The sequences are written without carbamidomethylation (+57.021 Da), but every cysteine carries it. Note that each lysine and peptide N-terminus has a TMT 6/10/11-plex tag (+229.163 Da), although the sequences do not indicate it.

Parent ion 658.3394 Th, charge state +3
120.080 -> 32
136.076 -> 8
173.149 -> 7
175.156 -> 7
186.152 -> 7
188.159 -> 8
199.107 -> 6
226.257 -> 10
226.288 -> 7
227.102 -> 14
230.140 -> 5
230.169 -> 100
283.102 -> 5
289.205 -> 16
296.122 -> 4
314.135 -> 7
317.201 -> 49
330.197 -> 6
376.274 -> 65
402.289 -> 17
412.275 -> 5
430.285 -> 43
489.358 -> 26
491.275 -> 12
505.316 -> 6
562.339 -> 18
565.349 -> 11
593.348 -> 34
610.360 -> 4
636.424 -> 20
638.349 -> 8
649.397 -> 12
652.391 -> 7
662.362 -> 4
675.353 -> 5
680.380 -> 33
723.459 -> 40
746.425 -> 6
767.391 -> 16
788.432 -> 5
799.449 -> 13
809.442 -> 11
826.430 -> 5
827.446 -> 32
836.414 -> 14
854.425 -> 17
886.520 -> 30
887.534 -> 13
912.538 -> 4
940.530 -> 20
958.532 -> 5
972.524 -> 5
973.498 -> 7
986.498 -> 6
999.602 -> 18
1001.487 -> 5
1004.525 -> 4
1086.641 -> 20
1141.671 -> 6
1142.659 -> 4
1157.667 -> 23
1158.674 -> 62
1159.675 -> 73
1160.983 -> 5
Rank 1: FNFESFPESPGEK, 99%
Modified residues: only the fixed ones
Formula: C86[13C]8H135N17[15N]2O27
Calculated mass: 1971.9984 Da
Precursor mass error: -1.0 ppm
Explained intensity: 30%
Bond coverage: 10 of 12
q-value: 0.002
From protein: Trafficking protein particle complex subunit 9 (TRAPPC9, Q96Q05)
Organism: Homo sapiens
Stretches of unproven order: F1-N2, P7-E8
Interpreted peaks:
mz,ion
376.274,y1+
505.316,y2+
562.339,y3+
330.197,y4++
746.425,y5+
972.524,y7+
491.275,b2+
638.349,b3+
767.391,b4+
854.425,b5+
1001.487,b6+
836.414,b5-H2O+
610.360,a3+
826.430,a5+
973.498,a6+
120.080,imm F
230.169,tag ion

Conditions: The sample analysed here came from Homo sapiens. Conditions of this sample: strain: SaOS-2; material: osteosarcoma cells; tmt mix: MST4 overexpression and empty vector control, three replicates each. Digestion of the proteins employed trypsin. Which instrument and fragmentation? Orbitrap Fusion and HCD.